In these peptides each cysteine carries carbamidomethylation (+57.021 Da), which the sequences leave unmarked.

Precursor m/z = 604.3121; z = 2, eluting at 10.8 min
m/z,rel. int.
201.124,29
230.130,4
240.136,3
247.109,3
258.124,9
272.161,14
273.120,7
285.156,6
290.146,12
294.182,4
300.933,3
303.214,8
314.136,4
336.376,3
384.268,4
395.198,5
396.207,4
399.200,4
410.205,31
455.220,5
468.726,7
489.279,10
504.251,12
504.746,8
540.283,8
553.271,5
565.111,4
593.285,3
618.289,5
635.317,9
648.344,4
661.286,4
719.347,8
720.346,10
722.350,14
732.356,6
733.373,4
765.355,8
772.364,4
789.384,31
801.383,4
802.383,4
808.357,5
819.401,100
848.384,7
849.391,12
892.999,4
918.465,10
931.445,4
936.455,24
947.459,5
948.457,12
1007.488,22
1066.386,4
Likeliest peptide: SLAFGQDADRK
Confidence in the match: high, 99%
Alternative assignments: n/a
Formula: C51H82N16O18 | Mass error: +8.6 ppm | Backbone bonds with an ion: 6 of 10 | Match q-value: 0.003 | Source protein: Inter-alpha-trypsin inhibitor heavy chain H4-like isoform X1 (LOC113522488, A0A6J3CFW0) | Taxon: Galleria mellonella | Peptide ends: one end was not made by the enzyme | Order taken from the database: S1-L2, Q6-D7, A8-D9, R10-K11
Peak annotations: b2+ = 201.12, b3+ = 272.16, y2+ = 303.21, y7++ = 395.20, y8++ = 468.73, y4+ = 489.28, y9++ = 504.25, b7+ = 719.35, y6+ = 732.36, b8-H2O+ = 772.36, y7+ = 789.38, y8+ = 936.46, y9+ = 1007.49

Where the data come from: The sample under study is from Galleria mellonella. Sample details: material: saliva; time: larva; medium: beeswax. The enzyme used for digestion was trypsin. Measured on Q Exactive HF.